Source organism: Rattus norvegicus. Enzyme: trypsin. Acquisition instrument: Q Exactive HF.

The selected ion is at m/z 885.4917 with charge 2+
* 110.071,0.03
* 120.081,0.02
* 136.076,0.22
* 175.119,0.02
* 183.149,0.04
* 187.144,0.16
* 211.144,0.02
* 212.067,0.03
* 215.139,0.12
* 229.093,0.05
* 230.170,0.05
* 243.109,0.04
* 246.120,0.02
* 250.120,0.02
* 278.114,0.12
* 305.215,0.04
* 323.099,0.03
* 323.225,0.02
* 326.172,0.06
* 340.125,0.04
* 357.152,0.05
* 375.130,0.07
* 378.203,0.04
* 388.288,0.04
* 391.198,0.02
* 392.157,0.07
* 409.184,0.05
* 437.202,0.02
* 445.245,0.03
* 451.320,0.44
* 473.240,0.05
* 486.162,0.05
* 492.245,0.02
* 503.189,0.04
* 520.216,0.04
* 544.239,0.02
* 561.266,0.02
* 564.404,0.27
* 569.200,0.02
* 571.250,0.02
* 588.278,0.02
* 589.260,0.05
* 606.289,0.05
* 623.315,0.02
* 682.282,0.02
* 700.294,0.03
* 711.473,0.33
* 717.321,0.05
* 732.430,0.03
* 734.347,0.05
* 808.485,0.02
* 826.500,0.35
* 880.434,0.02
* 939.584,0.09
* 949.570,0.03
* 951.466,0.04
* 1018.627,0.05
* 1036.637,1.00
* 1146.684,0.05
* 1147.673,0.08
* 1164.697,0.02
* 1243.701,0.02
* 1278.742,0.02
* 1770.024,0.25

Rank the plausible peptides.
TLYNNQPIDFLK[+304.2071]
Match probability: 99%
Other candidates: none

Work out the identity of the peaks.
120.081 Imm-F; 136.076 Imm-Y; 183.149 internal-PI-CO; 187.144 a2; 211.144 internal-PI; 215.139 b2; 229.093 internal-NN; 243.109 internal-NQ; 250.120 internal-YN-CO; 278.114 internal-YN; 305.215 whole tag; 326.172 internal-PID; 357.152 internal-NNQ; 378.203 b3; 391.198 internal-LYN; 392.157 internal-YNN; 451.320 y1; 473.240 internal-PIDF; 492.245 b4; 520.216 internal-YNNQ; 564.404 y2; 588.278 b5-H2O; 589.260 b5-NH3; 606.289 b5; 711.473 y3; 717.321 b6-NH3; 734.347 b6; 808.485 y4-H2O; 826.500 y4; 939.584 y5; 1018.627 y6-H2O; 1036.637 y6; 1146.684 y7-H2O; 1147.673 y7-NH3; 1164.697 y7; 1278.742 y8

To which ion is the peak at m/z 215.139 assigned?
m/z 215.139 is identified as b2, representing the first 2 residues (TL), charge 1+.